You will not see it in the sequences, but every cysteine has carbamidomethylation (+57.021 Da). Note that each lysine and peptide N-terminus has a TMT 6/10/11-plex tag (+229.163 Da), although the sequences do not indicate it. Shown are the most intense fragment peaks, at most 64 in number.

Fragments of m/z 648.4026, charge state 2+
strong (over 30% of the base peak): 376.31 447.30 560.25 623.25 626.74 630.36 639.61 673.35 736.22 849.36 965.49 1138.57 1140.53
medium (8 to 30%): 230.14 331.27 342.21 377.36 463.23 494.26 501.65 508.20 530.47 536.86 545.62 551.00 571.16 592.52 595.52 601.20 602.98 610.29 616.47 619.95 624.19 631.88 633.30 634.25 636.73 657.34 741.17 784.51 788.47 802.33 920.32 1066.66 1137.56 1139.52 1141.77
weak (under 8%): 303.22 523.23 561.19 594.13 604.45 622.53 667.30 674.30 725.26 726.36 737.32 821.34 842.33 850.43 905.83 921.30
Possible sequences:
1) TYELALK: moderate, 65%
2) TYELLAK: very weak, 30%
Observed mass: 1294.791 Da
What each peak is for the leading candidate: 639.61 p-H2O++; 376.31 y1; 623.25 b3; 673.35 y4; 560.25 y3; 736.22 b4; 965.49 y6; 920.32 b6; 802.33 y5; 331.27 b1; 494.26 b2; 377.36 y1 M+1; 624.19 b3 M+1; 561.19 y3 M+1; 303.22 a1; 921.30 b6 M+1; 737.32 b4 M+1; 674.30 y4 M+1

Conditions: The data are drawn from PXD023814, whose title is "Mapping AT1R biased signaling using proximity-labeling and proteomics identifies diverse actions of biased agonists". The sample material stems from Homo sapiens. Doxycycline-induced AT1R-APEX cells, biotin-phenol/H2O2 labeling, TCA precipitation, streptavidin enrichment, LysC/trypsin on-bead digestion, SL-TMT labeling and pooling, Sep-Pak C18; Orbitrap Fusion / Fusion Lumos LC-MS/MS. The sample: material: cells (streptavidin-enriched proximity-labeled proteins); genotype: doxycycline-inducible AT1R-APEX overexpression; extract: biotin-streptavidin enrichment; method: TMT multiplexed labeling, Orbitrap. Cleaved with trypsin. The experiment used CID for fragmentation. The fragment scans are low resolution (about ±0.5 m/z).